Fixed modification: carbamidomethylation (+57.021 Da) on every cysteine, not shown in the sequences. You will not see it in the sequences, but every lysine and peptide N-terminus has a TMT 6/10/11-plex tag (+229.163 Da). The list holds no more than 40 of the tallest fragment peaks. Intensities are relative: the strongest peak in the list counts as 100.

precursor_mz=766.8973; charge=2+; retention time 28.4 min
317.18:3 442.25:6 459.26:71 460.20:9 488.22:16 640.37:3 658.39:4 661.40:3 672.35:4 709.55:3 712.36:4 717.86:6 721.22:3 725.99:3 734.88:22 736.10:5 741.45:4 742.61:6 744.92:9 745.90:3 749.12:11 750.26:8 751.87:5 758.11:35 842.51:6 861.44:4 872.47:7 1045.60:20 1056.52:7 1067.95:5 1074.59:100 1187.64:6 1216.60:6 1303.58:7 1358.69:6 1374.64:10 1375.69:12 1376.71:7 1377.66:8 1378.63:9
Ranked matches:
#1 SGNPSSLSDIGNR	99%
Modifications: only the fixed ones; Molecular formula: C59[13C]4H106N19[15N]O24; Calculated monoisotopic mass: 1531.7793 Da; Backbone bonds with an ion: 7 of 12; Measured neutral mass: 1531.780 Da; Stretches of unproven order: G2-N3, P4-S5, S6-L7, S8-D9, G11-N12
Ion assignments:
317.18	b1
442.25	y4-NH3
459.26	y4
488.22	b3
661.40	y6
672.35	b5
741.45	b6-H2O
758.11	precursor-H2O^2
861.44	y8
872.47	b7
1045.60	y10
1056.52	b9-H2O
1074.59	b9
1187.64	b10
1358.69	b12

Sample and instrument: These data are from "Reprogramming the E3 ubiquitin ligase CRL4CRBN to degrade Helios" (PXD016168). The sample analysed here came from Homo sapiens. The sample: run type: fraction series; strain: Jurkat; material: cells; health: T-cell acute lymphoblastic leukemia cell line; time: 4 hours; tmt channels: vehicle (DMSO) x3, ALV1 1 µM, ALV2 1 µM; fraction: 9. Digested with trypsin. The instrument in this experiment was Orbitrap Fusion Lumos; ions were fragmented by CID. Fragments were measured at unit resolution, so match them within 0.5 m/z.